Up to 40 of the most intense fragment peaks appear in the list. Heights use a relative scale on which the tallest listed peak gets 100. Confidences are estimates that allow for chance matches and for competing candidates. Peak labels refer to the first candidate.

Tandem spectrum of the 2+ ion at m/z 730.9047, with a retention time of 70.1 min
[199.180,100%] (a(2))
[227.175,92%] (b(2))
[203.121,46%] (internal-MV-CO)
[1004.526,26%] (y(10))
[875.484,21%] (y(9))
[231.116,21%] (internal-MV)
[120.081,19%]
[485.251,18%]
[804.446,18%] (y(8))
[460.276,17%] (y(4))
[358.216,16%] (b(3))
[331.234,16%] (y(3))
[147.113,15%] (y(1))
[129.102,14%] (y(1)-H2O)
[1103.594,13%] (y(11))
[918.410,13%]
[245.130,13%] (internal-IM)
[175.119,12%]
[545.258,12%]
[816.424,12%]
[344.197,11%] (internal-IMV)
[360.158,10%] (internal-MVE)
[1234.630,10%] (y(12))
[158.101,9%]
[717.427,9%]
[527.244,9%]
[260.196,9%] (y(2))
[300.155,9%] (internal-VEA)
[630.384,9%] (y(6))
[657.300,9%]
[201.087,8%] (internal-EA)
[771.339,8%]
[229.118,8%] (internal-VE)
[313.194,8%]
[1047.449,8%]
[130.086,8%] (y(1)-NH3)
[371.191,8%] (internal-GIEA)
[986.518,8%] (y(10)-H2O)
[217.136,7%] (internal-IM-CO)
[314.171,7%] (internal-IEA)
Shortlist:
* LIMVEASSGIEAIK (99%)
Calculated monoisotopic mass: 1459.7956 Da | Precursor mass error: -0.5 ppm | Share of listed intensity explained: 79% | Bond coverage: 10 of 13 | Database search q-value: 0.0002 | Taxon: Treponema denticola | Neutral mass: 1459.795 Da
Apparently also in the isolation window: TNEKPFVVASAEFNGDFYR (3+), giving y(1) 175.119, y(3) 485.251, y(5) 657.300, y(6) 771.339, b(7) 816.424, y(7) 918.410, y(8) 1047.449

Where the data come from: In terms of species, the sample is from Treponema denticola ATCC 35405. Label-free proteomics of Treponema denticola outer membrane vesicles and cellular fractions to localise outer membrane proteins and lipoproteins. Whole cell samples are compared with other fractions across replicates. Recorded for this sample: strain: ATCC 35405. Cleaved with trypsin. For these measurements the instrument was Q Exactive.